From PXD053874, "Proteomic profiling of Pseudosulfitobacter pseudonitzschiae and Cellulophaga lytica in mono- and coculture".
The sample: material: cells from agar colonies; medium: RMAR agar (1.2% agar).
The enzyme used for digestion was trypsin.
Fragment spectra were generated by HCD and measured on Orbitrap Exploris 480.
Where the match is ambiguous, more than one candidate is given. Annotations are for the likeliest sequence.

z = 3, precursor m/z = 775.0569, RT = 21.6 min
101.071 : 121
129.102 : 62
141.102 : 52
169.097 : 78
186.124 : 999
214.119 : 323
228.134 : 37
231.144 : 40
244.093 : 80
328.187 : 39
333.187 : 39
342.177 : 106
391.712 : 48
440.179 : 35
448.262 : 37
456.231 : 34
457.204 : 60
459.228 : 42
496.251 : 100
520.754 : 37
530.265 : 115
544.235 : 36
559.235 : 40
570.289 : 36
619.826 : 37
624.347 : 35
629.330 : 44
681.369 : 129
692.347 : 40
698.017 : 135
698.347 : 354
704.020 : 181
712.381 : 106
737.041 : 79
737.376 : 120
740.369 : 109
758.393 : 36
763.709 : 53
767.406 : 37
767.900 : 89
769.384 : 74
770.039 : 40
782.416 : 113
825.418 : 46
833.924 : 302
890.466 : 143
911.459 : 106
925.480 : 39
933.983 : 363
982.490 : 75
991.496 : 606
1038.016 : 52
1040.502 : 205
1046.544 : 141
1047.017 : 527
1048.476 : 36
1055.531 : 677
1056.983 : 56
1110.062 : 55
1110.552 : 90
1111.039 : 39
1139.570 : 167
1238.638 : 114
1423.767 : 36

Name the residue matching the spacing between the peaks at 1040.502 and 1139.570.
The difference is 99.068, which corresponds to valine (V), residue mass 99.068.

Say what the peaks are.
333.187 (y3 +ASR); 496.251 (y4 +Y); 624.347 (y5 +K); 681.369 (y6 +G); 782.416 (y7 +T); 391.712 (y7++); 911.459 (y8 +E); 456.231 (y8++); 1040.502 (y9 +E); 520.754 (y9++); 1139.570 (y10 +V); 570.289 (y10++); 1238.638 (y11 +V); 619.826 (y11++); 1423.767 (y13 +GK); 712.381 (y13++); 833.924 (y15++ +DQ); 890.466 (y16++ +I); 933.983 (y17++ +S); 991.496 (y18++ +D); 1055.531 (y19++ +Q); 704.020 (y19+++); 737.041 (y20+++ +V); 214.119 (b2 +NV); 342.177 (b3 +Q); 457.204 (b4 +D); 544.235 (b5 +S); 767.406 (y14-H2O++); 767.900 (y14-NH3++); 825.418 (y15-NH3++); 982.490 (y18-H2O++); 1047.017 (y19-NH3++); 440.179 (b4-NH3); 698.347 (b13-NH3++); 186.124 (a2); 769.384 (parent-NH3+++); 228.134 (int(VQ)); 244.093 (int(QD)); 328.187 (int(VVE)); 101.071 (Q immonium); 737.376 (y20+++ M+1)

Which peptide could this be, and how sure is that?
NVQDSIDQGKVVEETGKYASR 99%